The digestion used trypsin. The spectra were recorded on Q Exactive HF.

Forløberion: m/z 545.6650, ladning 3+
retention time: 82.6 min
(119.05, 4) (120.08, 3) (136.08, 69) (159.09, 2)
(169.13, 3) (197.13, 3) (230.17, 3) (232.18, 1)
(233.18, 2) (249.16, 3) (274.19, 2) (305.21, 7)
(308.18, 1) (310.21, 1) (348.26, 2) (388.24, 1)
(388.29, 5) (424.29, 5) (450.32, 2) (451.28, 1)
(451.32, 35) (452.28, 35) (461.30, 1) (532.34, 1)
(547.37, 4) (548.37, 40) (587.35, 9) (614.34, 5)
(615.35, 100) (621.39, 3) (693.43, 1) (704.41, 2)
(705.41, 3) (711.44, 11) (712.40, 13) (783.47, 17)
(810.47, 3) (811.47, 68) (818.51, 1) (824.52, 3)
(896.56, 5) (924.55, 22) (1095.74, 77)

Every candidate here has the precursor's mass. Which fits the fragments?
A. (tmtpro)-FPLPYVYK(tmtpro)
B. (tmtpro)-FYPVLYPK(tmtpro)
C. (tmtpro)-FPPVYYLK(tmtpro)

B, peptide (tmtpro)-FYPVLYPK(tmtpro). Count of matched b and y ions: 2 for A, 9 for B and 2 for C.

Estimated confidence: secure
Peaks accounted for: 120.08 (immonium F) | 136.08 (immonium Y) | 169.13 (internal PV-CO) | 197.13 (internal PV) | 305.21 (intact tag) | 310.21 (internal PVL) | 424.29 (a1) | 451.32 (y1) | 452.28 (b1) | 548.37 (y2) | 587.35 (a2) | 615.35 (b2) | 693.43 (y3-H2O) | 711.44 (y3) | 712.40 (b3) | 783.47 (a4) | 811.47 (b4) | 824.52 (y4) | 896.56 (a5) | 924.55 (b5)